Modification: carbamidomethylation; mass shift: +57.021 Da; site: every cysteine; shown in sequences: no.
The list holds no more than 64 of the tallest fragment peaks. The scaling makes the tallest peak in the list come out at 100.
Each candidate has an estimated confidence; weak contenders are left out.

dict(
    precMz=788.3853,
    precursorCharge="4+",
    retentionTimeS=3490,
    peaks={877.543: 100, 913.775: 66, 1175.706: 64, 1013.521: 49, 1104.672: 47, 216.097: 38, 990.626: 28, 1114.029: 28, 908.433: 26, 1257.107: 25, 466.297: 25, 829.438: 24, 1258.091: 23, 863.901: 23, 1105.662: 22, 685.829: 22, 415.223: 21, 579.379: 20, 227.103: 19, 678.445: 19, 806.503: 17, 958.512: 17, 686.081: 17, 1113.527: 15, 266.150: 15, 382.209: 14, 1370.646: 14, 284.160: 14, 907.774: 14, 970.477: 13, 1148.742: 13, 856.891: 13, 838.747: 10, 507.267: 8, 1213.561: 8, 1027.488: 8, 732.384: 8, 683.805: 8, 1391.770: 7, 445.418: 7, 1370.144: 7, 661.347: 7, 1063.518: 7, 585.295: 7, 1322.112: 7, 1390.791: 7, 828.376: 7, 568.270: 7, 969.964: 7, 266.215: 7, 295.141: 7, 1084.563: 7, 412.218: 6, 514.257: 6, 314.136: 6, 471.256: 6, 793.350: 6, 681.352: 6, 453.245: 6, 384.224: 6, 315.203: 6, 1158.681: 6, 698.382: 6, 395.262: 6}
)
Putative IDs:
1. GASPVPESSLTADLLSVDAFAAPSPASTASPAK and a calcium ion in place of two protons (+37.947 Da), position not fixed by the fragments | 0.40
2. anything else | 0.60
Observed mass: 3149.512 Da
Interpreted peaks:
| m/z | ion |
|---|---|
| 216.097 | b3 |
| 266.150 | int. SPV-H2O |
| 284.160 | int. SPV |
| 295.141 | b4-H2O |
| 314.136 | int. PES |
| 315.203 | y3 |
| 384.224 | y4-H2O |
| 412.218 | b5 |
| 415.223 | y9 2+ |
| 507.267 | y11 2+ |
| 661.347 | y7 |
| 732.384 | y8 |
| 829.438 | y9 |
| 856.891 | y18 2+ |
| 969.964 | y20 2+ |
| 1013.521 | y11 |
| 1027.488 | y21 2+ |
| 1084.563 | y12 |
| 1113.527 | y23 2+ |
| 1114.029 | y23 2+ isotope |
| 1257.107 | y26 2+ |
| 1370.144 | y28 2+ |
| 1370.646 | y28 2+ isotope |

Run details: Sampled organism(s): Mus musculus. Sample conditions: medium: heavy lysine (13C6-lysine) diet. Digest: trypsin. Spectra were recorded on Q Exactive using HCD fragmentation.